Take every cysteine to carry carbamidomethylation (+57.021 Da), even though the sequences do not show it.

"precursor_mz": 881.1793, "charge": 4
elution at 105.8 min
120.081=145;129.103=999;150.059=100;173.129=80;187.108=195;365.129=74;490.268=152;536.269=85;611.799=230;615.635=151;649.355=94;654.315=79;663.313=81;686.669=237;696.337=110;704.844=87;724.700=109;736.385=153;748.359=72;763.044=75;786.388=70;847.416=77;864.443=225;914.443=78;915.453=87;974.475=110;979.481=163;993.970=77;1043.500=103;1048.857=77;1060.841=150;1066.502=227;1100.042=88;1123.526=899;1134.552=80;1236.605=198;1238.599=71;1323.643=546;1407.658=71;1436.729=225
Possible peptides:
* DVKFFENRAN[Deamidated]GQSKGFCVISLGSDQSIRMVM - 0.75
* DVKFFEN[Deamidated]RANGQSKGFCVISLGSDQSIRMVM - 0.10
The peaks do not settle the modification site.
Source protein: Cleavage and polyadenylation specificity factor subunit 6 (LOC113500207, A0A7E5W943) | Measured neutral mass: 3520.688 Da
Fragment assignments (first sequence):
y1 +M 150.059
y4 +RMV 536.269
y5 +I 649.355
y6 +S 736.385
y7 +Q 864.443
y8 +D 979.481
y9 +S 1066.502
y10 +G 1123.526
y11 +L 1236.605
y12 +S 1323.643
y13 +I 1436.729
b4 490.268
b10++ 611.799
b12 +GQ 1407.658
b17++ 993.970
b18++ +V 1043.500
b19++ +I 1100.042
y7-NH3 847.416
b20-H2O++ 1134.552
a2 187.108
internal-GFC 365.129
imm(F) 120.081

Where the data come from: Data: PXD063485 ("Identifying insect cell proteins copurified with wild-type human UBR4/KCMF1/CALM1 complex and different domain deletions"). Sample species: Trichoplusia ni. Sample conditions: strain: High Five cells; material: purified recombinant human UBR4/KCMF1/CALM1 complex with copurified insect proteins; extract: HisTrap affinity and size-exclusion purification. Digest: Asp-N. Instrument: Orbitrap Exploris 480, HCD.